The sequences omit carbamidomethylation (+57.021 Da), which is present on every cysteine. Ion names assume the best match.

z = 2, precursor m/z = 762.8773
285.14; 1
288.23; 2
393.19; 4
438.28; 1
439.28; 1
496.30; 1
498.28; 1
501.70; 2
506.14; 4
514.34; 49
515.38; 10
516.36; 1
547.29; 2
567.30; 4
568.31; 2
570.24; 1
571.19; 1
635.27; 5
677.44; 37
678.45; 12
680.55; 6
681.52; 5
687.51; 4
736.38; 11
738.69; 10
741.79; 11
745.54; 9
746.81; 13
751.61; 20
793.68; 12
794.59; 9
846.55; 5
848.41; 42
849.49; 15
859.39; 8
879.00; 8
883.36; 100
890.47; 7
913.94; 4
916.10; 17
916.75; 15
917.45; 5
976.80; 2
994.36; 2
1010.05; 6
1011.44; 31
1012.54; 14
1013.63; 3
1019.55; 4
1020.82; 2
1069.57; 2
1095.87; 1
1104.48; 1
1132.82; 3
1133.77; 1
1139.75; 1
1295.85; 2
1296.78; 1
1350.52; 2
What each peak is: y2 (288.23) | y4 (514.34) | y5 (677.44) | y7 (890.47) | y8 (1019.55) | y9²⁺ (567.30) | b2 (393.19) | b3 (506.14) | b4 (635.27) | b6 (848.41) | b7 (1011.44) | b10 (1350.52) | b7-NH3 (994.36) | y4 iso1 (515.38) | y5 iso1 (678.45) | b6 iso1 (849.49) | b7 iso1 (1012.54)
Putative IDs:
#1 [+43.0058]-WYLENVYPELR - probable, 90%
Chemical formula: C72H101N17O20
Theoretical neutral mass: 1523.7409 Da
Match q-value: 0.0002

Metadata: Species listed for the study: Homo sapiens and Mus musculus. The study asks how polyglutamine-expanded huntingtin disrupts translation, leading to ribosome pausing, collisions and eIF5A depletion in Huntington's disease models. Proteomics was done on isolated polysomes, including RNase-digested polysomes, and on detergent-resistant aggregate fractions from HD mouse brain and cultured cells. Recorded for this sample: method: CID, ion trap MS/MS peak list (MaxQuant). The digestion used trypsin. Fragment tolerance: 0.5 m/z.